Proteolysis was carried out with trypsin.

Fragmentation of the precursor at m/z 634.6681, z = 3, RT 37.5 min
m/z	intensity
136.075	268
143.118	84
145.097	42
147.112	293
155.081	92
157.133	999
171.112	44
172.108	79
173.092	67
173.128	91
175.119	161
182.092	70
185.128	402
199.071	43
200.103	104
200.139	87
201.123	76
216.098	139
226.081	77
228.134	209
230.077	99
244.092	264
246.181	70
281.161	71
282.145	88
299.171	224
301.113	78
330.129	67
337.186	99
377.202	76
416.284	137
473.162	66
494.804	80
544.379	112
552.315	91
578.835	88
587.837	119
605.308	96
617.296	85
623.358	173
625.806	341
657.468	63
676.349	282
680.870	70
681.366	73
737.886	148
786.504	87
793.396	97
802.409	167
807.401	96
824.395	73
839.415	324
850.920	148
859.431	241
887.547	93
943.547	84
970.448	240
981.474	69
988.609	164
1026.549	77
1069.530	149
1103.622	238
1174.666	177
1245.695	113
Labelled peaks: 157.13 a2; 185.13 b2; 147.11 y1; 244.09 internal NE; 859.43 y16(2+); 1103.62 y10; 299.17 b3; 228.13 internal LN; 1174.67 y11; 623.36 y12(2+); 802.41 y15(2+); 988.61 y9; 737.89 y14(2+); 850.92 y16-17(2+); 216.10 internal NE-28; 416.28 y4; 587.84 y11(2+); 1245.70 y12; 544.38 y5; 230.08 internal ND; 793.40 y15-18(2+); 887.55 y8; 552.32 y10(2+); 578.84 y11-18(2+); 282.15 b3-17; 200.14 internal LN-28; 786.50 y7; 143.12 internal GL-28; 494.80 y9(2+); 301.11 internal NDA; 226.08 internal NE-18; 681.37 y13(2+) isotope; 281.16 b3-18; 680.87 y13(2+); 246.18 y2; 473.16 internal NEND; 657.47 y6; 171.11 internal GL
Rank 1: ALNENDAADTTEIKGLVK (near certain)
Calculated monoisotopic mass: 1900.9742 Da; Error: +4.4 ppm; Share of listed intensity explained: 65%; Cleavages seen: 15 of 17; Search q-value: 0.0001; Neutral mass: 1900.982 Da; Stretches of unproven order: A1-L2, G15-L16